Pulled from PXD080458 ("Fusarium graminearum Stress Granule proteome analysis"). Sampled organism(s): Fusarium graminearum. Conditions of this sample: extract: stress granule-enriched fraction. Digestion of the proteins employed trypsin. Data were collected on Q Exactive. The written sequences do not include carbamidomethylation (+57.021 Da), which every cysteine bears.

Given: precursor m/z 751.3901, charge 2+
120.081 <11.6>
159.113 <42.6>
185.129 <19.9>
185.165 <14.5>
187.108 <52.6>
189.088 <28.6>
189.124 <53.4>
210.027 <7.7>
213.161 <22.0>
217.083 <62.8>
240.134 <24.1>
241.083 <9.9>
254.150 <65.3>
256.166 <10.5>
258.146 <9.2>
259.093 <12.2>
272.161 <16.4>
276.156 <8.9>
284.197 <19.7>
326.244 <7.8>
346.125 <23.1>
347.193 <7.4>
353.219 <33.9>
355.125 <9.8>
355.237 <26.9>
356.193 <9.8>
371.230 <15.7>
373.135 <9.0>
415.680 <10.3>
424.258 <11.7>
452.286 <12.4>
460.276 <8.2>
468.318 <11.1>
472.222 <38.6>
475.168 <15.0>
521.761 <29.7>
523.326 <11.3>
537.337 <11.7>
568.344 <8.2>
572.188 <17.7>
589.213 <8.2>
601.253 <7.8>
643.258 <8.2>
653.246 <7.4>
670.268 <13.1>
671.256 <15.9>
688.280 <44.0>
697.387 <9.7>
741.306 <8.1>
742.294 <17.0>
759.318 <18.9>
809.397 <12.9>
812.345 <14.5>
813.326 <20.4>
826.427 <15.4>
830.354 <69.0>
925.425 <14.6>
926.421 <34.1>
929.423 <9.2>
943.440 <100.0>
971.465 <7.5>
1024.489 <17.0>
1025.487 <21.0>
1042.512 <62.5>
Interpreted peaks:
internal-SV-CO: 159.11
internal-AL: 185.13
internal-LV-CO: 185.17
internal-SV: 187.11
a2: 189.09
y2: 189.12
internal-LV: 213.16
b2: 217.08
internal-EE-H2O: 241.08
internal-IAS-H2O: 254.15
internal-AAL: 256.17
y3-H2O: 258.15
internal-EE: 259.09
internal-IAS: 272.16
y3: 276.16
internal-ALV: 284.20
internal-LVI: 326.24
b3: 346.13
y4: 347.19
internal-EEN-H2O: 355.13
internal-VAAL: 355.24
internal-NVAA: 356.19
internal-VIAS: 371.23
internal-EEN: 373.14
y5: 460.28
b4: 475.17
b5-NH3: 572.19
b5: 589.21
b6-H2O: 670.27
b6-NH3: 671.26
b6: 688.28
b7-H2O: 741.31
b7-NH3: 742.29
b7: 759.32
b8-H2O: 812.35
b8-NH3: 813.33
b8: 830.35
b9-H2O: 925.43
b9-NH3: 926.42
b9: 943.44
b10-H2O: 1024.49
b10-NH3: 1025.49
b10: 1042.51
Likeliest peptide: SEEENVAALVIASVA [almost certain, 99%]
Modifications: none; Monoisotopic mass: 1500.7672 Da; Precursor error: -1.0 ppm; Intensity explained: 78%; Bonds covered: 12 of 14; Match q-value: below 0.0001; Protein match: Coatomer subunit gamma (FUG_LOCUS251764, A0A2H3GTB5); Position in protein: 902-916; Species: Gibberella zeae; Neutral mass: 1500.766 Da